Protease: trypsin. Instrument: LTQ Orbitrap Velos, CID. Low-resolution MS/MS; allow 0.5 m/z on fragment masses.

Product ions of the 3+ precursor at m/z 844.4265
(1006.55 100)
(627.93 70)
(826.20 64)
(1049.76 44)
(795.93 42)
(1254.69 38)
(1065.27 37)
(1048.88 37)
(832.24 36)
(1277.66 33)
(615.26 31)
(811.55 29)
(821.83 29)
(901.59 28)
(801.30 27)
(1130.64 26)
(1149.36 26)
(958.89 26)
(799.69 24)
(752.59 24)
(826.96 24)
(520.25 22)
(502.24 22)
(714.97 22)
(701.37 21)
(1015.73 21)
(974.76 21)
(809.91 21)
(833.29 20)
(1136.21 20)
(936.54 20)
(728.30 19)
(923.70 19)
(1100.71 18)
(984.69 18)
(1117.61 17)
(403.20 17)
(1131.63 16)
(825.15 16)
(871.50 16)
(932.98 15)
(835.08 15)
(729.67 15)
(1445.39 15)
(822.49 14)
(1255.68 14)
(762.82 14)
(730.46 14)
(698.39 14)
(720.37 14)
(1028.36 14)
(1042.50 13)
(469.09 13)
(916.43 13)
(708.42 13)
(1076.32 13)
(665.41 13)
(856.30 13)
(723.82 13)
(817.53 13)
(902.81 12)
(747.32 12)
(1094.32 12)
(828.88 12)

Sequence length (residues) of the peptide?
Its length is 24 residues.

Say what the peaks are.
* 403.20 = y4
* 502.24 = y5 or b5-H2O
* 520.25 = b5
* 615.26 = y6
* 627.93 = y12++
* 701.37 = y13++
* 811.55 = b8-H2O
* 901.59 = y17++
* 958.89 = b18++
* 1006.55 = y19++
* 1015.73 = b19++
* 1042.50 = y10 or b10-NH3
* 1065.27 = b20++
* 1100.71 = b21++
* 1130.64 = b11
* 1131.63 = b11 isotope
* 1136.21 = b22++
* 1149.36 = y22++
* 1254.69 = y12
* 1255.68 = y12 isotope
* 1277.66 = b12

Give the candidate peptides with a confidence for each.
- SFGDLPIVTEAM(+15.99)PDNEAILVAANK [99%]

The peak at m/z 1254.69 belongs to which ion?
Ion y12 is the peak at m/z 1254.69: the last 12 residues (PDNEAILVAANK), charge 1+.

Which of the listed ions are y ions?
y4, y6, y12, y13, y17, y19 and y22.

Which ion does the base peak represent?
The ion at m/z 1006.55 is y19++, corresponding to the last 19 residues (PIVTEAMPDNEAILVAANK), charge 2+.